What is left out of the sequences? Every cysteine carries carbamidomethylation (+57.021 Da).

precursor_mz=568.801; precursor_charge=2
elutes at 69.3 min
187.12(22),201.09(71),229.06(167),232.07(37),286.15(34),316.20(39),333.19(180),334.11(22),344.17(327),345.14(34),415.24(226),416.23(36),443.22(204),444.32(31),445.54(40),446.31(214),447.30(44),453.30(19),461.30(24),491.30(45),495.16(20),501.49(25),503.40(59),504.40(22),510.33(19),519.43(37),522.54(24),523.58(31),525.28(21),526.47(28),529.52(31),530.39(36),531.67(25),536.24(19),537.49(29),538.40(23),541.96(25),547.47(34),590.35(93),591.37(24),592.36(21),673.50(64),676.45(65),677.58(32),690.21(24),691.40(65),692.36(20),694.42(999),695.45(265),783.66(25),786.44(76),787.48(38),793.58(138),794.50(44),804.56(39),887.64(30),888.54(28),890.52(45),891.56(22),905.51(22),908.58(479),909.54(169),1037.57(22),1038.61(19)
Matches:
1. VEDVFTITGR | 99%
Molecular formula: C50H81N13O17
Calculated monoisotopic mass: 1135.5873 Da
Precursor neutral mass: 1135.587 Da
Cleavage: one end was not made by the enzyme
Ion assignments: 201.09 (a2); 229.06 (b2); 232.07 (y2); 333.19 (y3); 344.17 (b3); 415.24 (a4); 443.22 (b4); 444.32 (b4 isotope); 446.31 (y4); 447.30 (y4 isotope); 530.39 (y5-NH3); 547.47 (y5); 590.35 (b5); 591.37 (b5 isotope); 676.45 (y6-H2O); 677.58 (y6-H2O isotope); 691.40 (b6); 692.36 (b6 isotope); 694.42 (y6); 695.45 (y6 isotope); 786.44 (b7-H2O); 787.48 (b7-H2O isotope); 793.58 (y7); 794.50 (y7 isotope); 804.56 (b7); 890.52 (y8-H2O); 905.51 (b8); 908.58 (y8); 909.54 (y8 isotope); 1037.57 (y9)

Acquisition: Species listed for the study: Mesomycoplasma hyopneumoniae 232 and Mycoplasma feriruminatoris. Experimental condition: strain: 232; material: cells; medium: Hayflick medium without glucose with 0.5% sodium pyruvate; time: 48 h growth. Protein digestion was performed with trypsin. Peptides were fragmented with CID and the spectra were recorded on LTQ Orbitrap Velos. Fragment masses are of low resolution, good to about 0.5 m/z.